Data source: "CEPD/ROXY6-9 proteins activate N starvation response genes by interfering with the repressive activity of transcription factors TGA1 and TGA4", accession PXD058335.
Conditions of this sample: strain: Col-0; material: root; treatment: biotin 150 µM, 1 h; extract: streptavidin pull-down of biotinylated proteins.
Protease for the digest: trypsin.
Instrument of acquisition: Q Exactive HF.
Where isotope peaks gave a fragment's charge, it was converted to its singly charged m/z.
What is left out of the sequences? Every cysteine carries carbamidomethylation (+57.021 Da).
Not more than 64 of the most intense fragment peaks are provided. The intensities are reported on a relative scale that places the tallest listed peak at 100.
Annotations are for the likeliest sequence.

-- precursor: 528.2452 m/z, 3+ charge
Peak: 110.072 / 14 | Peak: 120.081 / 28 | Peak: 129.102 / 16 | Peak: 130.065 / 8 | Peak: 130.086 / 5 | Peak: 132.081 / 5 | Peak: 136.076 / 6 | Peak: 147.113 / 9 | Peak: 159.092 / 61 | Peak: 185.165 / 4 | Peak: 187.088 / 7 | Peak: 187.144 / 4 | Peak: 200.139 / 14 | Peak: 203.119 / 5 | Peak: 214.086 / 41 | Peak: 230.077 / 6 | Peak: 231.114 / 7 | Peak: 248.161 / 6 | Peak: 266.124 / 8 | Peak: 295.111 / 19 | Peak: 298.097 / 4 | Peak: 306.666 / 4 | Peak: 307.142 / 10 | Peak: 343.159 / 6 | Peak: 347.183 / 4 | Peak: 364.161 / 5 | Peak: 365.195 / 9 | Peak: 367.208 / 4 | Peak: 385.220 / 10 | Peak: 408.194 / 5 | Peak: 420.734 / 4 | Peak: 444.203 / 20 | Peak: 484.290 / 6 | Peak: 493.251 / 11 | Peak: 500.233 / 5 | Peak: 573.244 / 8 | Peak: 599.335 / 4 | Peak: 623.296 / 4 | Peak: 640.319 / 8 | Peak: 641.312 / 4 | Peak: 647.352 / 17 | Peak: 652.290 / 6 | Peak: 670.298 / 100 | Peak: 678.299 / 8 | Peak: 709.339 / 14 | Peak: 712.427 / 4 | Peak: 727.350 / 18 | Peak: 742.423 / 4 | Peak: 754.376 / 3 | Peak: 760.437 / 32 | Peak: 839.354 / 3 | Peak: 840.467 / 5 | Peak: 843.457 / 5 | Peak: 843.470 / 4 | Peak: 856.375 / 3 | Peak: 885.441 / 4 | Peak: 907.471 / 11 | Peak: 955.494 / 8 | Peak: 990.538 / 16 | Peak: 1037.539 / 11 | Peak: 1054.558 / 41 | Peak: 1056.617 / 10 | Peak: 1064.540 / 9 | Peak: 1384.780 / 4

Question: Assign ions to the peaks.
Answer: [(147.113, "y1+"), (307.142, "y2+"), (444.203, "y3+"), (573.244, "y4+"), (670.298, "y5+"), (856.375, "y6+"), (678.299, "y10++"), (365.195, "b3+"), (493.251, "b4+"), (640.319, "b5+"), (727.350, "b6+"), (129.102, "y1-H2O+"), (130.086, "y1-NH3+"), (652.290, "y5-H2O+"), (839.354, "y6-NH3+"), (347.183, "b3-H2O+"), (623.296, "b5-NH3+"), (709.339, "b6-H2O+"), (200.139, "a2+"), (266.124, "internal-HQ"), (298.097, "internal-HC"), (364.161, "internal-PEH"), (110.072, "immonium H"), (120.081, "immonium F"), (159.092, "immonium W")]

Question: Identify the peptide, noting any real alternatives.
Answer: NIHQFSWPEHCK (confident, 99%)